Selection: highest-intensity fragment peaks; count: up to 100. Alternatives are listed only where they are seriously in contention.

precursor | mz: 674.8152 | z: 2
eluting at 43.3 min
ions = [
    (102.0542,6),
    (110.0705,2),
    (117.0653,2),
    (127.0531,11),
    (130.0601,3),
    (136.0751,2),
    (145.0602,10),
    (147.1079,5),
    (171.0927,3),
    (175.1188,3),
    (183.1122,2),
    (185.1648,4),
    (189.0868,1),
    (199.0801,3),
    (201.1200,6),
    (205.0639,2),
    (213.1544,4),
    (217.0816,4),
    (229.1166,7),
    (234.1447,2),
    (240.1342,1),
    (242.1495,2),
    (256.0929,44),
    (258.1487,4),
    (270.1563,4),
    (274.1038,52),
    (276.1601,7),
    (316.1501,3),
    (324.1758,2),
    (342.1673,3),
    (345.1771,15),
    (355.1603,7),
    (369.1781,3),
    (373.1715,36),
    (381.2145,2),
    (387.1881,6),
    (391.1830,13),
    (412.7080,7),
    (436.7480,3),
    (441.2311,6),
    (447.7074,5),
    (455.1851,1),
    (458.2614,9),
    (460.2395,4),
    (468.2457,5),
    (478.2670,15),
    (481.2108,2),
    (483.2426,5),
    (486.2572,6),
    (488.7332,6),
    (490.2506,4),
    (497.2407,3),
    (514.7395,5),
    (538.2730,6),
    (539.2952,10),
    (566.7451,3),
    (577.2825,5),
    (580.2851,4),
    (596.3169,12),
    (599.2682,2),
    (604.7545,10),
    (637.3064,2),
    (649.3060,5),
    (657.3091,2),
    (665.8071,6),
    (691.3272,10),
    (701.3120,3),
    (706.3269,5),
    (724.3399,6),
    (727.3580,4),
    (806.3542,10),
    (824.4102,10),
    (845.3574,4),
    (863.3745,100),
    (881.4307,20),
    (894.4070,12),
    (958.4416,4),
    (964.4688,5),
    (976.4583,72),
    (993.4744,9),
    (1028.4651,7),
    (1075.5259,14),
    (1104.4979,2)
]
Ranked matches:
1) GSEVLGDNSVDEK (almost certain)
Modifications: none; Calculated mass: 1347.6154 Da; Precursor error: +0.3 ppm; Explained intensity: 63%; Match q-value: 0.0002; From protein: serine--tRNA ligase (HPBE_LOCUS14999, A0A183G1D6); Precursor neutral mass: 1347.616 Da; Order not fixed by the main ion series: G1-S2, D11-K13
Assigned peaks: [(102.0542, "imm. E"), (117.0653, "a(2)"), (145.0602, "b(2)"), (189.0868, "int SE-CO"), (217.0816, "int SE"), (229.1166, "int EV"), (256.0929, "b(3)-H2O"), (274.1038, "b(3)"), (316.1501, "int SEV"), (345.1771, "a(4)"), (355.1603, "b(4)-H2O"), (373.1715, "b(4)"), (391.1830, "y(3)"), (458.2614, "a(5)"), (468.2457, "b(5)-H2O"), (486.2572, "b(5)"), (488.7332, "y(9)²⁺"), (490.2506, "y(4)"), (538.2730, "y(10)²⁺"), (577.2825, "y(5)"), (665.8071, "p-H2O²⁺"), (691.3272, "y(6)"), (806.3542, "y(7)"), (845.3574, "y(8)-H2O"), (863.3745, "y(8)"), (958.4416, "b(10)"), (976.4583, "y(9)"), (1075.5259, "y(10)")]

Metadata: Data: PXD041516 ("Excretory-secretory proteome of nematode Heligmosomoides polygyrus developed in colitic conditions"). Sample source (organism): Heligmosomoides polygyrus bakeri. Sample details: material: excretory-secretory products; time: L4 stage (6 days post infection). The enzyme used for digestion was trypsin. Acquisition was done on LTQ Orbitrap Elite.